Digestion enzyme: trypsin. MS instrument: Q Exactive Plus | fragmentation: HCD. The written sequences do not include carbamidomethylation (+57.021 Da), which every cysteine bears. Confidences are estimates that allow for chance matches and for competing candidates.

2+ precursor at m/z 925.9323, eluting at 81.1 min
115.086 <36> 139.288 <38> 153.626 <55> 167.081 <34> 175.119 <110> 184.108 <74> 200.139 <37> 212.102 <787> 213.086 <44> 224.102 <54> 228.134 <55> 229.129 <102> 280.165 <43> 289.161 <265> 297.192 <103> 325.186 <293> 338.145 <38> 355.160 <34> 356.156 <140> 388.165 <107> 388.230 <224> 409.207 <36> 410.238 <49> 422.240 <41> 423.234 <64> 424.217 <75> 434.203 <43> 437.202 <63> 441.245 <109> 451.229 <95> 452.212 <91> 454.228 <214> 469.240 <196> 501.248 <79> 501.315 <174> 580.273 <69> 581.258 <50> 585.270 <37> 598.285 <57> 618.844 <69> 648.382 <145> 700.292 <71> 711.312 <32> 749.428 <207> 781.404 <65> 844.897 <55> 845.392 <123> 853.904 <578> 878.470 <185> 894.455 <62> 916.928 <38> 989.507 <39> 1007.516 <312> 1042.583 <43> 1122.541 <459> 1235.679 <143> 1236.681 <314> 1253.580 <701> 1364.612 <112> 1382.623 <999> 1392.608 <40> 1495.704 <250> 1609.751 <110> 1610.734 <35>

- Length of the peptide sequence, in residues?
  The peptide is 16 residues long.

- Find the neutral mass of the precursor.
  Subtract 1.00728 from the m/z and multiply the result by 2: 1849.850 Da.

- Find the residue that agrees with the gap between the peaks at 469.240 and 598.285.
  With a residue mass of 129.043, glutamate (E) matches the gap of 129.045.

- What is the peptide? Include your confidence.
  GSPNIEMDEETFLVNR
Posterior probability: 99%

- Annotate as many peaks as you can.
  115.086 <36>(unassigned) 139.288 <38>(unassigned) 153.626 <55>(unassigned) 167.081 <34>(unassigned) 175.119 <110>(y1) 184.108 <74>(int. PN-CO) 200.139 <37>(int. NI-CO) 212.102 <787>(int. PN) 213.086 <44>(unassigned) 224.102 <54>(b3-H2O) 228.134 <55>(int. NI) 229.129 <102>(unassigned) 280.165 <43>(unassigned) 289.161 <265>(y2) 297.192 <103>(unassigned) 325.186 <293>(int. PNI) 338.145 <38>(b4-H2O) 355.160 <34>(unassigned) 356.156 <140>(b4) 388.165 <107>(unassigned) 388.230 <224>(y3) 409.207 <36>(unassigned) 410.238 <49>(unassigned) 422.240 <41>(unassigned) 423.234 <64>(unassigned) 424.217 <75>(unassigned) 434.203 <43>(unassigned) 437.202 <63>(unassigned) 441.245 <109>(a5) 451.229 <95>(b5-H2O) 452.212 <91>(b5-NH3) 454.228 <214>(int. PNIE) 469.240 <196>(b5) 501.248 <79>(unassigned) 501.315 <174>(y4) 580.273 <69>(b6-H2O) 581.258 <50>(b6-NH3) 585.270 <37>(int. PNIEM) 598.285 <57>(b6) 618.844 <69>(unassigned) 648.382 <145>(y5) 700.292 <71>(int. PNIEMD) 711.312 <32>(b7-H2O) 749.428 <207>(y6) 781.404 <65>(unassigned) 844.897 <55>(y14-H2O++) 845.392 <123>(y14-NH3++) 853.904 <578>(y14++) 878.470 <185>(y7) 894.455 <62>(unassigned) 916.928 <38>(precursor-H2O++) 989.507 <39>(y8-H2O) 1007.516 <312>(y8) 1042.583 <43>(unassigned) 1122.541 <459>(y9) 1235.679 <143>(unassigned) 1236.681 <314>(unassigned) 1253.580 <701>(y10) 1364.612 <112>(y11-H2O) 1382.623 <999>(y11) 1392.608 <40>(unassigned) 1495.704 <250>(y12) 1609.751 <110>(y13) 1610.734 <35>(unassigned)